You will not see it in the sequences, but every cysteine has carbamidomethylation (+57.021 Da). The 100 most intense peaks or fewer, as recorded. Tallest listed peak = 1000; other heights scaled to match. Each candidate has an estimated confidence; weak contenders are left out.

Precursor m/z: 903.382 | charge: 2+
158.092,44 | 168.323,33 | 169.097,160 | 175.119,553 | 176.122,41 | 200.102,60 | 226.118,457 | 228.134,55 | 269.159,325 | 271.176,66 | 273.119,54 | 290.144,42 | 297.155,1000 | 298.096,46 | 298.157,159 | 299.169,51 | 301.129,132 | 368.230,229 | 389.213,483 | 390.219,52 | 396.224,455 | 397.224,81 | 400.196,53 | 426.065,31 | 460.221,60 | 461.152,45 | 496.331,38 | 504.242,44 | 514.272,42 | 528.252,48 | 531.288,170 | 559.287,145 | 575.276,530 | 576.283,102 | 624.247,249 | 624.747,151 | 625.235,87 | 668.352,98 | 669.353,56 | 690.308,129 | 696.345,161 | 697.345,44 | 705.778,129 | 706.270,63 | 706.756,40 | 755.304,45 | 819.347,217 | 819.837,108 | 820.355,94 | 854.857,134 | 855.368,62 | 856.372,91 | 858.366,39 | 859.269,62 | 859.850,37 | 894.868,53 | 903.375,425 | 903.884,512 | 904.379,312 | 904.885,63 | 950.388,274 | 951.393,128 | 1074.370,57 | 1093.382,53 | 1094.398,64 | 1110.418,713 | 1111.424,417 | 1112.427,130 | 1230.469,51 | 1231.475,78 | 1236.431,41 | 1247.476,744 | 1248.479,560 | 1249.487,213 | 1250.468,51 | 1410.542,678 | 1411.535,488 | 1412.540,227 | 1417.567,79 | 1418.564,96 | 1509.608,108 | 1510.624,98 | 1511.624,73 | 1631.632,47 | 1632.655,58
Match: PAGAVYHCMEDADVDR (prob. 99%)
PTMs: only the fixed ones; Calculated monoisotopic mass: 1804.7509 Da; Matched intensity: 82%; Backbone bonds with an ion: 15 of 15; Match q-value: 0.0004; Protein: D-aminoacylase (N-acyl-D-amino-acid deacylase) (Rmet_4772, Q1LDZ2); Organism: Cupriavidus metallidurans; Termini: one end was not made by the enzyme
Matched peaks:
158.092: y1-NH3
169.097: b2
175.119: y1
176.122: y1+i
200.102: internal-AGA
226.118: b3
228.134: internal-GAV
269.159: a4
273.119: y2-NH3
290.144: y2
297.155: b4
298.096: internal-HC
298.157: b4+i
299.169: internal-AGAV
301.129: internal-YH
368.230: a5
389.213: y3
390.219: y3+i
396.224: b5
397.224: b5+i
400.196: internal-VYH
504.242: y4
531.288: a6
559.287: b6
575.276: y5
576.283: y5+i
624.247: y10^2
624.747: y10^2+i
668.352: a7
669.353: a7+i
690.308: y6
696.345: b7
697.345: b7+i
705.778: y11^2
755.304: y12^2
819.347: y7
820.355: y7+i
854.857: y15^2
856.372: b8
894.868: parent-NH3^2
950.388: y8
951.393: y8+i
1093.382: y9-NH3
1110.418: y9
1111.424: y9+i
1112.427: y9+2i
1231.475: b11
1247.476: y10
1248.479: y10+i
1249.487: y10+2i
1410.542: y11
1411.535: y11+i
1412.540: y11+2i
1509.608: y12
1510.624: y12+i
1511.624: y12+2i
1631.632: b15

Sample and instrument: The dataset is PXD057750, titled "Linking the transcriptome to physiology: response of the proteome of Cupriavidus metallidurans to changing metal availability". Sample source (organism): Cupriavidus metallidurans CH34. Cupriavidus metallidurans CH34 and its plasmid-free derivative AE104 were challenged with a toxic metal mix or starved of metals with EDTA and compared with untreated controls. Label-free bottom-up proteomics measured the proteome changes after 3 hours (1.5 cell duplications), in soluble and membrane fractions. The sample: medium: Tris-buffered mineral salt medium with sodium gluconate. Protease for the digest: trypsin. The peptide ions were fragmented by HCD; the mass spectrometer was Orbitrap Exploris 480.